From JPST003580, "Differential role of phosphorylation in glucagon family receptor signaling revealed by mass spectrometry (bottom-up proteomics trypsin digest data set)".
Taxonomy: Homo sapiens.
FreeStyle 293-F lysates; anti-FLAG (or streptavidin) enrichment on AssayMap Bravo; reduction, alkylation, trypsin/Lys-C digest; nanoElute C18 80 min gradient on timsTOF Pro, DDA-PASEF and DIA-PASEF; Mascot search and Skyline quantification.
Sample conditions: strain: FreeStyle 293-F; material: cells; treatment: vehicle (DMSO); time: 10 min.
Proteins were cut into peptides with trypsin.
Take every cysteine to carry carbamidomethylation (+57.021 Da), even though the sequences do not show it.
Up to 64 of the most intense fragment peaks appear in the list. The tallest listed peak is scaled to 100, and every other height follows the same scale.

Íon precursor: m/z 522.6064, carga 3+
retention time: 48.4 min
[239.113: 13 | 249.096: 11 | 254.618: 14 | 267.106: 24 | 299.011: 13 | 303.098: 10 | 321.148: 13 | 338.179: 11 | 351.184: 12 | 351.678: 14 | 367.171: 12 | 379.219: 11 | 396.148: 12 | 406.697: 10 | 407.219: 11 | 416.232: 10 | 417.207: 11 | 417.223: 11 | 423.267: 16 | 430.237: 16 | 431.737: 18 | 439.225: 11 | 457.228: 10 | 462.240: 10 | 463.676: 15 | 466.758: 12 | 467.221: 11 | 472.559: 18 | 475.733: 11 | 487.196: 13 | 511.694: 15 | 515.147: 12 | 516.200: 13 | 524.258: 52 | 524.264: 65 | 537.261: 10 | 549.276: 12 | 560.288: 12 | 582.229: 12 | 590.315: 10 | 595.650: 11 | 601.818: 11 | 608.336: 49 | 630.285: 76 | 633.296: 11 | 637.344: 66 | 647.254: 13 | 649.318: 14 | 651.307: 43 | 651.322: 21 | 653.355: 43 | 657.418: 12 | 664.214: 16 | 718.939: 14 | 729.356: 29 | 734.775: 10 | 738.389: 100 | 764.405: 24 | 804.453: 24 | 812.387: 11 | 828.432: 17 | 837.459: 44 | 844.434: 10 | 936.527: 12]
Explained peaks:
338.18,y2
467.22,THEV internal
524.26,y3
601.82,y9++
630.29,b5
637.34,y4
729.36,b6
738.39,y5
828.43,b7
837.46,y6
936.53,y7
Likeliest peptide: VYTHEVVTLWYR - 99%
Mods: none
Calculated monoisotopic mass: 1564.8038 Da
Mass error: -4.1 ppm
Share of listed intensity explained: 35%
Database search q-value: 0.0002
Protein match: Cyclin-dependent kinase 1 (CDK1, P06493)
Organism: Homo sapiens
Observed mass: 1564.797 Da
Order taken from the database: V1-T3, H4-E5, Y11-R12